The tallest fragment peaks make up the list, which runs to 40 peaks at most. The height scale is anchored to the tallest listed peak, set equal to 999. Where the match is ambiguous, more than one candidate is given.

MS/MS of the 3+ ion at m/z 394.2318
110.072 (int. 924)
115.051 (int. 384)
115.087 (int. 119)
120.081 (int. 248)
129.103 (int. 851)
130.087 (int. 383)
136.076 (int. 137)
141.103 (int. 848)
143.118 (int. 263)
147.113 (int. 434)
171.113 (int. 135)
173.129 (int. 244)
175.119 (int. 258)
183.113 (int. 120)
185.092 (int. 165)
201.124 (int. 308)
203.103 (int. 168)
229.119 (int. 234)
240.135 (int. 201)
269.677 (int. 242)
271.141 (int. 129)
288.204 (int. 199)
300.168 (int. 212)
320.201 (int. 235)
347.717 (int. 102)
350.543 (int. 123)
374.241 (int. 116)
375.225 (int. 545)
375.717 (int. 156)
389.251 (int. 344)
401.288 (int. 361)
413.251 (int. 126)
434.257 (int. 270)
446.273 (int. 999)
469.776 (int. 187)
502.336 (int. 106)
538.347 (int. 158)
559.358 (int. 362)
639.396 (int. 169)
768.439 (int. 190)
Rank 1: K(+114.04)AVETHLLR (confidence 0.99)
PTMs: a diglycine remnant of ubiquitin on K1; Molecular formula: C51H89N17O15; Calculated monoisotopic mass: 1179.6724 Da; Mass error: +1.0 ppm; Intensity explained: 30%; Backbone bonds with an ion: 8 of 8; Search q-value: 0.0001; Protein's organism: Homo sapiens
What each peak is:
mz,ion
110.072,Imm-H
175.119,y1
269.677,y4(2+)
288.204,y2
320.201,y5(2+)
375.717,y6-H2O(2+)
401.288,y3
413.251,b3
434.257,y7(2+)
469.776,y8(2+)
538.347,y4
639.396,y5
768.439,y6

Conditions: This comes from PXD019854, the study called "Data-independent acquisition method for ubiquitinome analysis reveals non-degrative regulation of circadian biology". The material is from Homo sapiens. Lysis in SDC buffer, reduction/alkylation, trypsin/LysC digestion; basic reversed-phase fractionation into 96 fractions concatenated into pools; K-ε-GG antibody diGly enrichment; nanoLC (50 cm C18) on Q Exactive HF-X, DDA Top12 HCD for library. Experimental condition: strain: U2OS; material: cells; treatment: MG132 (proteasome inhibitor); dose: 10 µM; time: 4 h; medium: DMEM with 10% fetal bovine serum; extract: diGly (K-ε-GG) antibody enrichment; fraction: pool P1. Protein cleavage by trypsin. MS/MS fragmentation: HCD.